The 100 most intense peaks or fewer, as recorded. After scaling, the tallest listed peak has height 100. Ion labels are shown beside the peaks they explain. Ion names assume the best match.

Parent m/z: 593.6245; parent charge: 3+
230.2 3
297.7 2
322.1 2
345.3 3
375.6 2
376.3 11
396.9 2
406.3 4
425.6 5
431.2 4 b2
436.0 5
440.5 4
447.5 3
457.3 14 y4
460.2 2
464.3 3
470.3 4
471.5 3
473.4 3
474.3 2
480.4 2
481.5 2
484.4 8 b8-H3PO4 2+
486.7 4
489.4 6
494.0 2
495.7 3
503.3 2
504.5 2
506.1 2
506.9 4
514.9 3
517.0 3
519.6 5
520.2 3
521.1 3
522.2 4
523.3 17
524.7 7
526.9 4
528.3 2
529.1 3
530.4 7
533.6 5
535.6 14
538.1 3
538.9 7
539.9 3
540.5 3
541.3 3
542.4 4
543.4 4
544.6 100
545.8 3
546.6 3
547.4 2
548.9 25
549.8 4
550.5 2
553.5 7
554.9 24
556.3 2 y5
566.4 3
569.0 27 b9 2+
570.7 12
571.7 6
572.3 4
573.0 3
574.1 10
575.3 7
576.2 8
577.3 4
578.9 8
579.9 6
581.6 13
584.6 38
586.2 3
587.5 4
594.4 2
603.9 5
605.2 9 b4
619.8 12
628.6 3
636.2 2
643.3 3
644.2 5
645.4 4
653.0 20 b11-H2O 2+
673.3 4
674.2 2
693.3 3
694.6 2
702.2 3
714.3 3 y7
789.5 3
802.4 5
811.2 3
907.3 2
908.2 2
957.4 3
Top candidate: (tmt)-NSSSPVS(ph)PASVPGQR
How sure: 85%
Formula: C68[13C]4H121N21[15N]O28P
Theoretical neutral mass: 1777.8563 Da
Explained intensity: 13%
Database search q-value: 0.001
From protein: Probable E3 ubiquitin-protein ligase IRF2BPL (IRF2BPL, Q9H1B7)
Observed mass: 1777.852 Da
Order not fixed by the main ion series: N1-S2, P5-P8, P12-R15

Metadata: The specimen is from Homo sapiens. Protein digestion was performed with trypsin. Mass spectrometer: Orbitrap Fusion Lumos. Fragmentation method: CID. Fragment m/z values are accurate only to about 0.5.